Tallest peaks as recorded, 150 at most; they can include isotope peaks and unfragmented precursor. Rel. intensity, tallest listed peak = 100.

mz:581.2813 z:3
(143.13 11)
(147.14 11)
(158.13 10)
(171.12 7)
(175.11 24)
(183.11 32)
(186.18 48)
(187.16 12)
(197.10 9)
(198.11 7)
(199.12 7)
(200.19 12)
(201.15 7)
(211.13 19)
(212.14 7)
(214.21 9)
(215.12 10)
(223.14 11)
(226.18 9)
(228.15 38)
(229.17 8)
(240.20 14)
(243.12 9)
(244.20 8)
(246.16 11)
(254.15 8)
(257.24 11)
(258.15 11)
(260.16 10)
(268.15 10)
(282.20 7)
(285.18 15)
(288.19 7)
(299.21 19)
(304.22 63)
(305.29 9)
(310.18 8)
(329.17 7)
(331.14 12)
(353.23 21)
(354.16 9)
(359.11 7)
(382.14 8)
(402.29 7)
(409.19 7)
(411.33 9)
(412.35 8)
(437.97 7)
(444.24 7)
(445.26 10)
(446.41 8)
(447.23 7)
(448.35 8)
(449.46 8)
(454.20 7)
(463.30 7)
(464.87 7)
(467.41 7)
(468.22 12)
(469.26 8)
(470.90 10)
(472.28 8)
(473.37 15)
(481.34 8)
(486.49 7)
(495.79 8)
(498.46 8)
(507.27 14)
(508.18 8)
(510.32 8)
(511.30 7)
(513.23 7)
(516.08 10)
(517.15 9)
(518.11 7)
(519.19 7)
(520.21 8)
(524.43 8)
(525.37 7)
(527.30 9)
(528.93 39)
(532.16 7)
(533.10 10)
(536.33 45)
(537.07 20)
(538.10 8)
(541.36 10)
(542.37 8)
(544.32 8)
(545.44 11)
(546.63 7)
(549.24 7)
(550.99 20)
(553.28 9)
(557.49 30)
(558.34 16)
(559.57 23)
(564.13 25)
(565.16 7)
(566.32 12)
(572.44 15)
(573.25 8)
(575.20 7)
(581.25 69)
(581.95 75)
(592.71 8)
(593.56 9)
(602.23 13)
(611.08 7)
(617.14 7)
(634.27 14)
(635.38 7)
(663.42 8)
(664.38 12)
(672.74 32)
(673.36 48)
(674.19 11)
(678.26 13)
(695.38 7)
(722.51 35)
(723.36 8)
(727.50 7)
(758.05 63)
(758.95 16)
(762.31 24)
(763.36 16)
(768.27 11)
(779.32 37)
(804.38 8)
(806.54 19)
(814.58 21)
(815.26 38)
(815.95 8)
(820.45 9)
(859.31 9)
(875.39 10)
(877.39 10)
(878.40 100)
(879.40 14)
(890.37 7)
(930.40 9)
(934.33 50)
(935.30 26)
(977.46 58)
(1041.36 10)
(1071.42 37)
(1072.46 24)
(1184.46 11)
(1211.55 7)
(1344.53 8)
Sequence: LNAVC[+57.0215]IHGDKSQDER
Conf.: confident, 99%
Calculated mass: 1740.8213 Da
Explained intensity: 26%
Stretches of unproven order: S11-D13
What each peak is: 175.11 -> y1; 304.22 -> y2; 634.27 -> y5; 762.31 -> y6; 877.39 -> y7; 934.33 -> y8; 1071.42 -> y9; 536.33 -> y9++; 1184.46 -> y10; 592.71 -> y10++; 1344.53 -> y11; 672.74 -> y11++; 722.51 -> y12++; 758.05 -> y13++; 815.26 -> y14++; 228.15 -> b2; 299.21 -> b3; 211.13 -> b2-NH3; 282.20 -> b3-NH3; 635.38 -> y5 M+1; 935.30 -> y8 M+1; 1072.46 -> y9 M+1

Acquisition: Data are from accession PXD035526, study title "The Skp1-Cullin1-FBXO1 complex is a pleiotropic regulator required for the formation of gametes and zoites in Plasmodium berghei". The sample is from Plasmodium berghei anka. The study examines the role of the SKP1/Cullin1/FBXO1 E3 ubiquitin ligase complex across Plasmodium berghei development. These runs are anti-HA co-immunoprecipitations of HA-tagged complex components (for example RBX1, SKP1, FBXO1, FBXL2, CDPK1) from purified gametocytes or ookinetes, compared with untagged wild-type controls, to identify interacting proteins. Sample conditions: strain: ANKA; extract: anti-HA co-immunoprecipitation. Low-resolution MS/MS; allow 0.5 m/z on fragment masses.